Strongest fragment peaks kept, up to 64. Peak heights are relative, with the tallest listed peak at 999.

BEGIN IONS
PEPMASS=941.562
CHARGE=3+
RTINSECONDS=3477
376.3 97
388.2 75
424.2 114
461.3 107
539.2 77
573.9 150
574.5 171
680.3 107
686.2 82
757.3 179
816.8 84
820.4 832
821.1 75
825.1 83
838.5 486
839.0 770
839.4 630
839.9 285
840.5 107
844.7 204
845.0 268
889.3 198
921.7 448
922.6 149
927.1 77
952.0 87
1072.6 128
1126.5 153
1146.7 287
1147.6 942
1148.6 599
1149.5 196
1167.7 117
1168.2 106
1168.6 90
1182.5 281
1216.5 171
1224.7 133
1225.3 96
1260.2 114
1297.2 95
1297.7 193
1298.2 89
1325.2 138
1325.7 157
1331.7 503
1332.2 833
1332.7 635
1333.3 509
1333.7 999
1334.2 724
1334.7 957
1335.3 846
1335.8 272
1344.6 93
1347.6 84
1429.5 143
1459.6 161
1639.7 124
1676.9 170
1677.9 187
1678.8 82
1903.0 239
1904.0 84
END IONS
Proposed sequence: (tmtpro)-AIK(tmtpro)PGAPK(tmtpro)PPSGEGTVTFR
Match probability: 90%
Molecular formula: C110[13C]21H215N27[15N]6O34 | Bond coverage: 7 of 18 | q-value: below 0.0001 | Protein: RDD domain-containing protein (KY5_3063c, A0A291Q8N8) | Protein's organism: Streptomyces formicae | Precursor neutral mass: 2821.664 Da
Peak annotations:
- 376.3: b1
- 461.3: a2 or b3^2
- 573.9: b6^2
- 574.5: y11^2
- 680.3: y6
- 816.8: y18^3
- 838.5: b8^2
- 839.0: y13^2
- 921.7: b3
- 922.6: b3 iso1
- 952.0: y16^2
- 1072.6: b13^2
- 1146.7: b6
- 1147.6: y11
- 1148.6: y11 iso1
- 1167.7: y17^2
- 1224.7: y18^2
- 1325.2: b18^2
- 1676.9: y13
- 1677.9: y13 iso1

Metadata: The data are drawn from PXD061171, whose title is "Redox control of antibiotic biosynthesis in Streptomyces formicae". Sample: Streptomyces formicae. Conditions of this sample: material: whole-cell biomass; medium: SFM agar; time: 5 days growth. Enzymatic digestion was performed using trypsin. Which instrument and fragmentation? Orbitrap Eclipse and CID. Fragment tolerance: 0.5 m/z.